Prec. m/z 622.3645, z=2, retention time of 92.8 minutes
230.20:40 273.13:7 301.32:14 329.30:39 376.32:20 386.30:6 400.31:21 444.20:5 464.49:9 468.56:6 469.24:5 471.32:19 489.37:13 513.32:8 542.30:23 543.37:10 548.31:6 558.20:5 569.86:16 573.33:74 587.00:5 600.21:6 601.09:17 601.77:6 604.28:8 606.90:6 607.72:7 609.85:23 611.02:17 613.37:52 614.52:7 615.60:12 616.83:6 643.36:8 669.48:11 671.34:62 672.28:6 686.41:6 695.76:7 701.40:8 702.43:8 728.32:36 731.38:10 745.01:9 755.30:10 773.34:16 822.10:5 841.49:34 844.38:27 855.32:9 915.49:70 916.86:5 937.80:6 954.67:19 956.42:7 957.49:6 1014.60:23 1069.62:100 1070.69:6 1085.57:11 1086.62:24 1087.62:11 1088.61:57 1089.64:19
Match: (+229.16)-VAAAEGLLDR, secure
Theoretical neutral mass: 1242.7135 Da | Precursor mass error: +0.8 ppm | Cleavages seen: 9 of 9 | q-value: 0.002 | Protein match: aspartyl aminopeptidase (PAPYR_2883, A0ABQ8UV87) | Observed mass: 1242.714 Da | Residues whose order the peaks leave open: none
Peak annotations: 273.13 = y2-NH3; 301.32 = a1; 329.30 = b1; 386.30 = y3-NH3; 400.31 = b2; 471.32 = b3; 542.30 = b4; 543.37 = b4 isotope; 573.33 = y5; 613.37 = p-H2O^2+; 643.36 = a5; 671.34 = b5; 672.28 = b5 isotope; 728.32 = b6; 773.34 = y7; 841.49 = b7; 844.38 = y8; 915.49 = y9; 954.67 = b8; 1069.62 = b9; 1070.69 = b9 isotope

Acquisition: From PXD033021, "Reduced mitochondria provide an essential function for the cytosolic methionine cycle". Organism(s): Paratrimastix pyriformis. Sample details: material: cells; tmt channels: differential centrifugation subcellular fractions (LOPIT). Proteolysis was carried out with trypsin. Measured on Orbitrap Fusion (CID). MS2 resolution: low (0.5 m/z tolerance).